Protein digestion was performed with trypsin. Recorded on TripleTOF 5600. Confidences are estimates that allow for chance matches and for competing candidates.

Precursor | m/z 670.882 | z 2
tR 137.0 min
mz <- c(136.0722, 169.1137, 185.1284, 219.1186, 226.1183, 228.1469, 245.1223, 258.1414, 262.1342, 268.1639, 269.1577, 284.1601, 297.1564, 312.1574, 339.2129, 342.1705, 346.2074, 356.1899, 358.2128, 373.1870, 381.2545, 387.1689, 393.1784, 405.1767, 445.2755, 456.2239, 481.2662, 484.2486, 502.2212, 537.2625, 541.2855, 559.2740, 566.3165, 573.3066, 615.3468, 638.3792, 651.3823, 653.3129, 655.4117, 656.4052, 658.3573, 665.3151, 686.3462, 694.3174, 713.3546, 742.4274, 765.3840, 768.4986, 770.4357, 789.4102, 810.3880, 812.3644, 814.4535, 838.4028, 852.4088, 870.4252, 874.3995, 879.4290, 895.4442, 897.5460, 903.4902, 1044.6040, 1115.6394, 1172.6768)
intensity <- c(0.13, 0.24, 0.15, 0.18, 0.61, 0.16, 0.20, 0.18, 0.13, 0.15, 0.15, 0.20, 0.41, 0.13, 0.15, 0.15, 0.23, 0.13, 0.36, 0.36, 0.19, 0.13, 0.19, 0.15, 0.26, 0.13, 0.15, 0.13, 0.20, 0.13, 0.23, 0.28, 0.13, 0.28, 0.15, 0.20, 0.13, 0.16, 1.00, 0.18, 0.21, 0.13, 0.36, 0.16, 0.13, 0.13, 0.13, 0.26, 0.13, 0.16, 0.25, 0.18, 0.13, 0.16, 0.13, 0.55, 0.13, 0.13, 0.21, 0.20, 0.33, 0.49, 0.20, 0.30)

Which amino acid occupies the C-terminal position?
Lysine, written K.

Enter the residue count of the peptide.
Residue count: 13.

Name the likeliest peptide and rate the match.
- APGAFEIPLVAQK: high, 99%

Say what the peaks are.
226.1183 b(3), 258.1414 y(2)-NH3, 269.1577 a(4), 297.1564 b(4), 346.2074 y(3), 373.1870 internal PGAF, 405.1767 internal GAFE, 445.2755 y(4), 638.3792 y(6)-NH3, 655.4117 y(6), 658.3573 a(7), 686.3462 b(7), 765.3840 b(8)-H2O, 768.4986 y(7), 897.5460 y(8), 1044.6040 y(9), 1115.6394 y(10), 1172.6768 y(11)

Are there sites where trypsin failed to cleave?
No.

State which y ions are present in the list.
y3, y4, y6, y7, y8, y9, y10 and y11.